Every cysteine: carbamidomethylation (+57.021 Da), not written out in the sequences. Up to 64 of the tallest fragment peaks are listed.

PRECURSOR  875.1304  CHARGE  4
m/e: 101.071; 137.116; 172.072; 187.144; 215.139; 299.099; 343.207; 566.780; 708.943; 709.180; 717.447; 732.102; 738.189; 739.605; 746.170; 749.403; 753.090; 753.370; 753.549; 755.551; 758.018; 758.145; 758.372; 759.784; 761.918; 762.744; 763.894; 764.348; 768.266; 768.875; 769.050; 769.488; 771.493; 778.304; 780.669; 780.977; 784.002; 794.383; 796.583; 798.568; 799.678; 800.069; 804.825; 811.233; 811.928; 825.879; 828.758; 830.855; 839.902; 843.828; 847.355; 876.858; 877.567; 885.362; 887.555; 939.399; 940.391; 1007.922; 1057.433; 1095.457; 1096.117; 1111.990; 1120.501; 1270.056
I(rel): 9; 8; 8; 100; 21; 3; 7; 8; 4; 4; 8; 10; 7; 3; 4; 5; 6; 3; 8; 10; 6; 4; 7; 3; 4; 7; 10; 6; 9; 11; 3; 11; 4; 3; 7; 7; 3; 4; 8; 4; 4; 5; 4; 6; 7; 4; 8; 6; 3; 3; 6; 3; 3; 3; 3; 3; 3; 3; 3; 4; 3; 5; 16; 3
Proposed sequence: TLNGGSDAQDGNQPQHNGESNEDSK(+8.01)DNHEASTK(+8.01)
Match confidence: 0.90
Monoisotopic mass: 3496.4930 Da | Mass error: -0.1 ppm | Share of listed intensity explained: 40% | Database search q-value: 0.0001 | Source protein: PC4 and SFRS1-interacting protein (PSIP1, O75475) | Location: 477-509 | Species: Homo sapiens | Measured neutral mass: 3496.492 Da | Order not shown by the fragments: T1-L2, N3-D10, G11-Q13, P14-Q15, N17-D23, S24-D26, N27-A30, S31-K33
What each peak is: 101.071 -> immonium Q; 137.116 -> y1-18; 187.144 -> a2; 215.139 -> b2; 343.207 -> y3; 566.780 -> y10^2; 794.383 -> y7; 939.399 -> y17^2; 1007.922 -> y18^2; 1111.990 -> y20-17^2; 1120.501 -> y20^2; 1270.056 -> y23^2

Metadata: Source organism: Homo sapiens. Recorded for this sample: strain: HEK293T; material: nuclear extract pull-down; extract: mononucleosome pull-down, in-gel digest; bait: H2AK119ub1 mononucleosome and unmodified H2A mononucleosome mixed. The sample was digested using trypsin. Fragment spectra were generated by HCD and measured on Q Exactive.